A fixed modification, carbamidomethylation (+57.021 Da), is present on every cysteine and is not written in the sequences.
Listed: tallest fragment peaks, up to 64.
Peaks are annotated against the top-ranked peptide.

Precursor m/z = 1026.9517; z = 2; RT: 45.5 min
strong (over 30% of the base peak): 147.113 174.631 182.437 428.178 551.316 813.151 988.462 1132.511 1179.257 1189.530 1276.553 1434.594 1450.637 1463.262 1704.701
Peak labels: 147.113 is y1, 988.462 is y10, 1132.511 is y12, 1189.530 is y13, 1450.637 is y16, 1276.553 is b16, 428.178 is b5-NH3
Sequence: QTSGASASSSGGSGPGSEADDIK
Confidence: probable
Mods: none
Theoretical neutral mass: 2051.8879 Da
Matched intensity: 55%
Cleavages seen: 6 of 22
Source protein: Uncharacterized protein (CHLRE_12g521050v5, A0A2K3D424)
Residues: 51-73
Neutral mass: 2051.889 Da
Order not shown by the fragments: Q1-A7, G12-S13, G14-G16, S17-I22

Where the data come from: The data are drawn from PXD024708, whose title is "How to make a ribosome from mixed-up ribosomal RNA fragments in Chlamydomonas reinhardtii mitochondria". The sample is from Chlamydomonas reinhardtii. Proteolytic enzyme: trypsin. MS instrument: Q Exactive.